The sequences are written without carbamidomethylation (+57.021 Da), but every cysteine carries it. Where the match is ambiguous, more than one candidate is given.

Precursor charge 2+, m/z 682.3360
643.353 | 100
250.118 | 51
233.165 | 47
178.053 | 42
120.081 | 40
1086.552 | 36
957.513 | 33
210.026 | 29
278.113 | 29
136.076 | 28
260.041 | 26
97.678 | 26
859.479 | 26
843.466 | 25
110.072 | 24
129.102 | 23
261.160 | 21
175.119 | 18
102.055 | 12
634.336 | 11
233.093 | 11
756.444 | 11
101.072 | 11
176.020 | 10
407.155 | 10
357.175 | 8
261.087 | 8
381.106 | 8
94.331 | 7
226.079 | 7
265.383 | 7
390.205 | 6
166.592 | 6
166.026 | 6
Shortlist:
#1 NYENSLPVSQGR | 99%
Modified residues: none
Chemical formula: C57H90N18O21
Monoisotopic mass: 1362.6528 Da
Precursor mass error: +3.4 ppm
Matched intensity: 49%
Bonds covered: 6 of 11
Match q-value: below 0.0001
Source protein: Complex 1 LYR protein domain-containing protein (LtaPh_3329400, A0A640KWZ1)
Residues: 139-150
Protein's organism: Leishmania tarentolae
Observed mass: 1362.657 Da
Stretches of unproven order: N1-Y2, P7-G11
Annotation: {"y6": 643.353, "a2": 250.118, "y10": 1086.552, "y9": 957.513, "b2": 278.113, "Imm-Y": 136.076, "y8": 843.466, "y1": 175.119, "Imm-E": 102.055, "y7": 756.444, "Imm-Q": 101.072, "b3": 407.155, "b2-NH3": 261.087}

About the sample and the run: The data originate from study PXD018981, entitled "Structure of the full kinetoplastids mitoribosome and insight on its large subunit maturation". The study covers Leishmania tarentolae and Trypanosoma cruzi cruzi. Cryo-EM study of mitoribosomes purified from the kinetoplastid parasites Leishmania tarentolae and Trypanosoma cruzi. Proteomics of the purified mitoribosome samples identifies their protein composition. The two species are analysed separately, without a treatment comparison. Protease used: trypsin. Precursors were fragmented using HCD; instrument: Q Exactive.